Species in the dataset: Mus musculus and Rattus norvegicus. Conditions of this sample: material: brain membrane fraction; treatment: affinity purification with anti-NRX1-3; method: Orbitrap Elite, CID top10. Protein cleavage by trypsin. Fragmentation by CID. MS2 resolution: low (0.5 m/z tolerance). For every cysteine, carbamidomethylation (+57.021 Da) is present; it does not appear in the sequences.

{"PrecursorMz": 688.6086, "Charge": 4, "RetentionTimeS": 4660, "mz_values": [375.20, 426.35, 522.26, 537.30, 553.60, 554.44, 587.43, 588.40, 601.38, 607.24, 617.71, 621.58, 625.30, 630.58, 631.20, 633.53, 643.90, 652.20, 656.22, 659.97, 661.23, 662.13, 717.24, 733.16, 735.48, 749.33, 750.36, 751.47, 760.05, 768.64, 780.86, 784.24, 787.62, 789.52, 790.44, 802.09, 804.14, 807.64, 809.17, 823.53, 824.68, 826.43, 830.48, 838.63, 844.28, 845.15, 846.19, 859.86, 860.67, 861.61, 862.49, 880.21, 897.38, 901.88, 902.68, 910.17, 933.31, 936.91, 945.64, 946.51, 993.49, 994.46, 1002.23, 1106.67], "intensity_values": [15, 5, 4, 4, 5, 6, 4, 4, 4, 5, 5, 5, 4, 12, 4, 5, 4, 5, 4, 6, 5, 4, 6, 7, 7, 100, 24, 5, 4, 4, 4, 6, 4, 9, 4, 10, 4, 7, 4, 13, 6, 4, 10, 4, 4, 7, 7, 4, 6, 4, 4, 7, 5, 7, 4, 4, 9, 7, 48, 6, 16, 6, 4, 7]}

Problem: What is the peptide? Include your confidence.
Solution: GLAALQYLYLQDNNLQALPDNTFR
Confidence: almost certain
Alternative assignments: none

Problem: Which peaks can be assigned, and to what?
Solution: {"749.33": "y6", "945.64": "b17 2+", "750.36": "y6 isotope", "993.49": "b9", "375.20": "y6 2+", "823.53": "y14 2+", "830.48": "b8", "789.52": "b14 2+", "933.31": "y8", "1106.67": "b10", "717.24": "b7", "554.44": "b6", "994.46": "b9 isotope", "426.35": "b5", "652.20": "y5"}

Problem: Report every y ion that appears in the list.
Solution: y5, y6, y8 and y14.

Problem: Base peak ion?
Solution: The ion at m/z 749.33 is y6, corresponding to the last 6 residues (PDNTFR), charge 1+.

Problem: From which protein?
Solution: Reticulon-4 receptor (Rtn4r, Q99PI8, Mus musculus), residues 152 to 175; number of other genes with the same peptide: 1.